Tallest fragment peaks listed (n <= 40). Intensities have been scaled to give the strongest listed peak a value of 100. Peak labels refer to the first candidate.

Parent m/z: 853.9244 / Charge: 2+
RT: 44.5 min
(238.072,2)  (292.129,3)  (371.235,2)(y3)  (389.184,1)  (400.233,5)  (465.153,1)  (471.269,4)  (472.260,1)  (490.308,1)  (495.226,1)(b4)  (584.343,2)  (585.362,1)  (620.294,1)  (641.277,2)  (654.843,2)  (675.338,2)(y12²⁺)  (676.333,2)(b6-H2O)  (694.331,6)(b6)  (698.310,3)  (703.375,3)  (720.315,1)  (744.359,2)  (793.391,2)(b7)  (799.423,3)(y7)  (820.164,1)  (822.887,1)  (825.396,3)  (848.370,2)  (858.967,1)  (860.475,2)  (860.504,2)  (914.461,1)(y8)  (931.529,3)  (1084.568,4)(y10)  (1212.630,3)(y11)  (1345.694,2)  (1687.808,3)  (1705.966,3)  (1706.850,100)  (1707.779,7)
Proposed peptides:
1. (pyro)-QVFHQAVDELADVPR: 90%
Chemical formula: C76H115N21O24
Precursor mass error: -4.8 ppm
Matched intensity: 13%
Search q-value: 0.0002
Protein: Organic solvent resistance transport system Ttg2D protein (CCNA_03807, A0A0H3CD94)
Protein positions: 74-88
Taxon: Caulobacter vibrioides
Order not fixed by the main ion series: Q1-F3, E9-D12, V13-R15
Looks chimeric with: YQADGELAYILAPQR, charge 2, m/z 854.44; its peaks: 292.129 -> b2; 584.343 -> y5; 848.370 -> b8; 931.529 -> y8; 1345.694 -> y12

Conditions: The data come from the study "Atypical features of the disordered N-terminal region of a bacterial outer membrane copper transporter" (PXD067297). Material from Caulobacter vibrioides NA1000 was analysed. Experimental condition: strain: NA1000; medium: PYE. Cleaved with trypsin. The mass spectrometer used for acquisition was timsTOF Pro.